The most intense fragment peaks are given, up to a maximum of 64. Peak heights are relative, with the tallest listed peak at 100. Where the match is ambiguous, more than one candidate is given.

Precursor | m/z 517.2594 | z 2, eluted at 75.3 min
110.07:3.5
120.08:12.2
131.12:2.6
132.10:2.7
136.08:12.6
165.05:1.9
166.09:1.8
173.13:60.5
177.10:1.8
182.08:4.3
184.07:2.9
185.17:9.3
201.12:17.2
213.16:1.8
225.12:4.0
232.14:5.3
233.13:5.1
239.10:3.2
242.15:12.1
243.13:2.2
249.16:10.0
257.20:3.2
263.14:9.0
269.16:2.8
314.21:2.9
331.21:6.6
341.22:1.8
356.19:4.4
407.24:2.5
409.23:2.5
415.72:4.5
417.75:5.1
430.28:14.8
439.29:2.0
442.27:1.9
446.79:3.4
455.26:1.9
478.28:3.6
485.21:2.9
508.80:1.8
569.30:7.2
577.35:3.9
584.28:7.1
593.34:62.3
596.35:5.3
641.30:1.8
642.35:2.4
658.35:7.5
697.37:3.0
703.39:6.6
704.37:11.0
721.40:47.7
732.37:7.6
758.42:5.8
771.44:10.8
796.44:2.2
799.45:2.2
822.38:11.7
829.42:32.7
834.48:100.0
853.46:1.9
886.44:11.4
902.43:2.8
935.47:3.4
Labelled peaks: {"132.10": "y1", "269.16": "y2", "356.19": "y3", "455.26": "y4", "569.30": "y5", "732.37": "y6", "829.42": "y7", "886.44": "y8", "177.10": "a2", "110.07": "imm(H)", "120.08": "imm(F)", "136.08": "imm(Y)"}
Sequences that fit:
- FGPYNVSHL, probability 99%
Modifications: none; Molecular formula: C49H68N12O13; Theoretical neutral mass: 1032.5029 Da; Precursor error: +1.3 ppm; Explained intensity: 16%; Cleavages seen: 8 of 8; Protein: Free fatty acid receptor 2 (FFAR2, O15552); Residues: 235-243; Taxon: Homo sapiens; Precursor neutral mass: 1032.504 Da; Order not fixed by the main ion series: none
Probably co-isolated: TVLQYVVGR, charge 2, m/z 517.80; its peaks: b2 201.12, y2 232.14, b3 314.21, y3 331.21, y4 430.28, b4 442.27, y5 593.34, y6 721.40, y7 834.48

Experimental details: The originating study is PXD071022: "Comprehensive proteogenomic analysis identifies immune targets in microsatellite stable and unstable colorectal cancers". The sample material stems from Homo sapiens. Sample conditions: material: primary tumor tissue (colon); clinical group: colorectal adenocarcinoma; extract: HLA class I peptides (W6/32 immunoprecipitation). Sample preparation did not include digestion with a protease. What were the spectra measured on? Orbitrap Ascend.